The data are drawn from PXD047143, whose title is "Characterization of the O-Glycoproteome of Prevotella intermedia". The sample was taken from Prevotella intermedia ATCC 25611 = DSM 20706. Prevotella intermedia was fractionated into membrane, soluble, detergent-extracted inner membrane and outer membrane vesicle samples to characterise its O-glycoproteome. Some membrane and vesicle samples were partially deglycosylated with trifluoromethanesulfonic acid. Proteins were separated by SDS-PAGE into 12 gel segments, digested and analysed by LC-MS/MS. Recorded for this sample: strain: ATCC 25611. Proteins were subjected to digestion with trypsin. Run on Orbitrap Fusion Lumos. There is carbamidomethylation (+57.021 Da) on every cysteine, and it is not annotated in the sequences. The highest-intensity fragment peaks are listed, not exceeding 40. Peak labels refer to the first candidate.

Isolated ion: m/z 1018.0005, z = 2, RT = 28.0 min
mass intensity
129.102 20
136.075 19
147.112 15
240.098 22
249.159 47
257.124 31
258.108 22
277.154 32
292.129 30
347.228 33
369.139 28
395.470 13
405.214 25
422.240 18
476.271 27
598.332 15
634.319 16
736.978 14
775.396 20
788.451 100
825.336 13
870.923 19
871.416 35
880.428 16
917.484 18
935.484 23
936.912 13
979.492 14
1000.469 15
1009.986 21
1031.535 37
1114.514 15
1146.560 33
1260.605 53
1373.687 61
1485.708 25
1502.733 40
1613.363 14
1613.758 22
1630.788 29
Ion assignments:
- y1 +K, 147.112
- y3 +SL, 347.228
- y4 +E, 476.271
- y7 +PSK, 788.451
- y8 +E, 917.484
- y9 +N, 1031.535
- y10 +D, 1146.560
- y11 +N, 1260.605
- y12 +L, 1373.687
- y13 +E, 1502.733
- y14 +Q, 1630.788
- b2 +LY, 277.154
- b3 +Q, 405.214
- b6 +QEL, 775.396
- y1-H2O, 129.102
- y13-NH3, 1485.708
- y14-NH3, 1613.758
- y15-H2O^2, 870.923
- a2, 249.159
- int QE-H2O, 240.098
- int QQ, 257.124
- int QE, 258.108
- int YQ, 292.129
- imm. Y, 136.075
Match: LYQQELNDNEPSKESLK
Assignment confidence: 0.99
Chemical formula: C87H139N23O33
Calculated mass: 2033.9906 Da
Error: -2.0 ppm
Bond coverage: 12 of 16
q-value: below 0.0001
Measured neutral mass: 2033.986 Da